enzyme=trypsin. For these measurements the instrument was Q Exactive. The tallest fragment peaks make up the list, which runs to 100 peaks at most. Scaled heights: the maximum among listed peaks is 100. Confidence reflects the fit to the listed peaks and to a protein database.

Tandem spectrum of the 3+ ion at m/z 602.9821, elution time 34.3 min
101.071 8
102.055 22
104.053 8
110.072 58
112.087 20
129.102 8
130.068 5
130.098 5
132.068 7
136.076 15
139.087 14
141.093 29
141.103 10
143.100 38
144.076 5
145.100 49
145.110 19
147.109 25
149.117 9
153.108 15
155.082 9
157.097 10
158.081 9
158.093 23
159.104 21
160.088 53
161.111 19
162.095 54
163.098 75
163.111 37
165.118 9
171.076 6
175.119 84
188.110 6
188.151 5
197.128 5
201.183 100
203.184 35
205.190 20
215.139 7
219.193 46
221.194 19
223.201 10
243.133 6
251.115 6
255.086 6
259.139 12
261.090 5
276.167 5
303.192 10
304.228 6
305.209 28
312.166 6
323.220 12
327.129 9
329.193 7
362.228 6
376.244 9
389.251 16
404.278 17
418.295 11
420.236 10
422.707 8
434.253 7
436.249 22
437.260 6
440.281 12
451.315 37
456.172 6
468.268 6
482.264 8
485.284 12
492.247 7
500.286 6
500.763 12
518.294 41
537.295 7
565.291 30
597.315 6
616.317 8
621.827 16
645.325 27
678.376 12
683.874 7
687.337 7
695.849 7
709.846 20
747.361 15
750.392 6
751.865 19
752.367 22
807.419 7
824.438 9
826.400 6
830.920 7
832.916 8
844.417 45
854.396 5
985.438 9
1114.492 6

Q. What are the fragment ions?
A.
175.12	y1 +R
276.17	y2 +T
389.25	y3 +I
518.29	y4 +E
747.36	y7 +GGN[Deamidated]
844.42	y8 +P
422.71	y8^2
500.76	y9^2 +R
621.83	y11^2 +LE
436.25	b1 +[iTRAQ8plex]-M
565.29	b2 +E
678.38	b3 +L
807.42	b4 +E
482.26	b5^2 +R
645.33	b9^2
709.85	b10^2 +E
158.09	y1-17
259.14	y2-17
500.29	y4-18
826.40	y8-18
492.25	y9-17^2
537.30	a2
597.32	p-17^3
327.13	internal PGGN[Deamidated]
456.17	internal PGGN[Deamidated]E
102.06	imm(E)
104.05	imm(M)
112.09	imm(R-17)

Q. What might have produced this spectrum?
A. [iTRAQ8plex]-MELERPGGN[Deamidated]EITR
Chance of being right: 99%

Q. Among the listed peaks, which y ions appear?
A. y1, y2, y3, y4, y7, y8, y9 and y11.

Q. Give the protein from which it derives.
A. Fibrinogen alpha chain (FGA, P02671), residues 259 to 271.

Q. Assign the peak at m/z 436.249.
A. m/z 436.249 represents b1, namely the first residue (M), charge 1+.

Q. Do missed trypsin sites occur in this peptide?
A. Missed cleavages: none.